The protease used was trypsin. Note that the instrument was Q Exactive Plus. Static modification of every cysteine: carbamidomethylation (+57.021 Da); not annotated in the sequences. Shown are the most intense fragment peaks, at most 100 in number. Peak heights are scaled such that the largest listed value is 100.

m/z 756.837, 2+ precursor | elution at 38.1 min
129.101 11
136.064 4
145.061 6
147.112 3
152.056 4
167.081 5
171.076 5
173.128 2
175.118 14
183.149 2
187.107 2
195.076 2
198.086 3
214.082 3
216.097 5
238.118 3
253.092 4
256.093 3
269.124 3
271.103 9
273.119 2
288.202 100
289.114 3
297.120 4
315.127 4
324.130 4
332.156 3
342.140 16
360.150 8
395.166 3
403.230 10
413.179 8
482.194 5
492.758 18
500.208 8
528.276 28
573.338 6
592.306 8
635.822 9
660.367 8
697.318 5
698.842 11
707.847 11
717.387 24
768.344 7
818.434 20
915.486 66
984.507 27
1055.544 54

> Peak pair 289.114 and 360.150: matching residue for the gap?
The difference is 71.036, which corresponds to alanine (A), residue mass 71.037.

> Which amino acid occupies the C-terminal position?
Arginine (R).

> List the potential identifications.
- SGSGAAS(+79.97)PTGSAVDIR, probability 99%

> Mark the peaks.
175.12 y1
288.20 y2
403.23 y3
573.34 y5
660.37 y6
717.39 y7
818.43 y8
915.49 y9
145.06 b2
289.11 b4
360.15 b5
984.51 y10-H3PO4
492.76 y10-H3PO4(2+)
1055.54 y11-H3PO4
528.28 y11-H3PO4(2+)
592.31 y13-H3PO4(2+)
635.82 y14-H3PO4(2+)
214.08 b3-H2O
271.10 b4-H2O
342.14 b5-H2O
413.18 b6-H2O
500.21 b7-H3PO4
332.16 a5
707.85 parent-H3PO4(2+)
198.09 int SGA-H2O
216.10 int SGA
273.12 int GSGA

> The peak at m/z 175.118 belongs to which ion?
m/z 175.118 represents y1, namely the last residue (R), charge 1+.